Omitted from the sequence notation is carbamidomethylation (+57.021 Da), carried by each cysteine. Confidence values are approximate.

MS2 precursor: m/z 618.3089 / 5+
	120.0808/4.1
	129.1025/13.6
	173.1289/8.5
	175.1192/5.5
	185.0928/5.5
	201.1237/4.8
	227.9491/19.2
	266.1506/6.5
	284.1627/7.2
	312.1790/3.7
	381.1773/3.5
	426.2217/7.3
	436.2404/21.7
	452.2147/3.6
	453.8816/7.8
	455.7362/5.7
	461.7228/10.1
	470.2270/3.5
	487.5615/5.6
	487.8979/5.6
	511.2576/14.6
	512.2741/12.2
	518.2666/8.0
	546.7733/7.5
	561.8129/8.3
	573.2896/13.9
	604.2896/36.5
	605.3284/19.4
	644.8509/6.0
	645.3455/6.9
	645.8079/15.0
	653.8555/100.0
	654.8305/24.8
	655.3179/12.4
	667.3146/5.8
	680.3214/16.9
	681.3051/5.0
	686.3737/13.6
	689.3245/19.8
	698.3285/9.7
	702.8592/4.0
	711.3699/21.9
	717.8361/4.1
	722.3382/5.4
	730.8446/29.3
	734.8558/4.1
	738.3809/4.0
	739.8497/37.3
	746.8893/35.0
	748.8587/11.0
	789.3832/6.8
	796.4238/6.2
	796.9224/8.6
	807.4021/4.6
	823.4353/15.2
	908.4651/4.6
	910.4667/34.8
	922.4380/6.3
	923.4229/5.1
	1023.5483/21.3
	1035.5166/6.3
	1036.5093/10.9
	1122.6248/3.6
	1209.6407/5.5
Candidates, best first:
* KIAQNDHDLGDTSTVADPSVISHLFNHR [99%]
Elemental formula: C132H207N41O45 | Precursor error: -2.9 ppm | Explained intensity: 74% | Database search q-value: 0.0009 | Measured neutral mass: 3086.508 Da
Interpreted peaks:
* 653.8555 = y11++
* 739.8497 = b14-H2O++
* 604.2896 = b11++
* 746.8893 = y13++
* 910.4667 = y7+
* 711.3699 = y12++
* 436.2404 = y11+++
* 1023.5483 = y8+
* 689.3245 = b13-H2O++
* 605.3284 = y10++
* 823.4353 = y6+
* 645.8079 = b12-H2O++
* 573.2896 = y4+
* 686.3737 = y5+
* 512.2741 = y8++
* 748.8587 = b14++
* 461.7228 = b8++
* 698.3285 = b13++
* 796.9224 = y14++ 13C
* 173.1289 = internal TV-CO
* 561.8129 = y9++
* 518.2666 = b9++
* 546.7733 = b10++
* 426.2217 = y3+
* 284.1627 = internal PSV
* 645.3455 = y11-NH3++
* 789.3832 = b15-H2O++
* 266.1506 = internal PSV-H2O
* 922.4380 = b8+
* 1035.5166 = b9+
* 796.4238 = y14++
* 644.8509 = y11-H2O++
* 455.7362 = y7++
* 185.0928 = internal PS
* 175.1192 = y1+
* 1209.6407 = y10+
* 201.1237 = internal TV
* 120.0808 = immonium F
* 702.8592 = y12-NH3++
* 738.3809 = y13-NH3++
* 312.1790 = y2+
* 1122.6248 = y9+

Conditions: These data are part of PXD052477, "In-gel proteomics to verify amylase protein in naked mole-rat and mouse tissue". Species listed for the study: Mus musculus and Heterocephalus glaber. Sample conditions: extract: in-gel tryptic digest. Digested with trypsin. These are HCD spectra acquired on Orbitrap Exploris 480.